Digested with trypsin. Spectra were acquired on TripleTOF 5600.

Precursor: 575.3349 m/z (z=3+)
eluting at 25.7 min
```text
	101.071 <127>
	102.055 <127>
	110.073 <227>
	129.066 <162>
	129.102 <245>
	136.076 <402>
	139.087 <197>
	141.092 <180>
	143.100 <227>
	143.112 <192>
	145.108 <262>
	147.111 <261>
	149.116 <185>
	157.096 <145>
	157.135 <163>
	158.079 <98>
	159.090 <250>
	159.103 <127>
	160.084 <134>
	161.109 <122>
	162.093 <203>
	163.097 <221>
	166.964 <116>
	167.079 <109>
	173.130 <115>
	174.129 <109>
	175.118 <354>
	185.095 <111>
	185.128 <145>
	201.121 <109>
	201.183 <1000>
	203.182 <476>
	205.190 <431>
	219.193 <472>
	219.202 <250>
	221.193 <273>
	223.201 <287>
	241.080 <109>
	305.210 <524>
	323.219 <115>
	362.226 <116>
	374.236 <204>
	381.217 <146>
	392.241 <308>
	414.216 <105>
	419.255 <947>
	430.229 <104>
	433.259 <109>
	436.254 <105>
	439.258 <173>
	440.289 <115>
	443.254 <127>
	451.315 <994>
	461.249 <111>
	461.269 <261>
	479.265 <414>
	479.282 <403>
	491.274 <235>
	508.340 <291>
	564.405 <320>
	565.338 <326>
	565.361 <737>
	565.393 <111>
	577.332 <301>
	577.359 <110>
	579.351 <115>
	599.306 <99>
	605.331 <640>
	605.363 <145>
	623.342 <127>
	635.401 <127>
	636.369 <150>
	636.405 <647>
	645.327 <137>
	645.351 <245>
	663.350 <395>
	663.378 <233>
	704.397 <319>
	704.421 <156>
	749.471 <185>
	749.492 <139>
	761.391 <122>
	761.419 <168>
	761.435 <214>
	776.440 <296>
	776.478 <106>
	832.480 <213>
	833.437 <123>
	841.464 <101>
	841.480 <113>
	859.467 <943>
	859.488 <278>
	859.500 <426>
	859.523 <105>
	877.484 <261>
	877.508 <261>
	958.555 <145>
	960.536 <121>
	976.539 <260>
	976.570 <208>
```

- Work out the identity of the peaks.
  y1 451.315, b1 419.255, b2 605.331, whole tag 305.210, y2 564.405, b3 704.397, a2 577.332, W immonium 159.090, b4 761.419, Q immonium 101.071, E immonium 102.055

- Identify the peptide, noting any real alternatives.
  [+304.2054]-NWVGAQEALK[+304.2054] (almost certain, 99%)

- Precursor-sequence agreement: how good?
  That is an error of -2.9 ppm, since the calculated m/z is 575.3366.

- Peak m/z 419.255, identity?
  That peak, m/z 419.255, is b1: the first residue (N), charge 1+.

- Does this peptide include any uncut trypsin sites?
  No missed cleavages.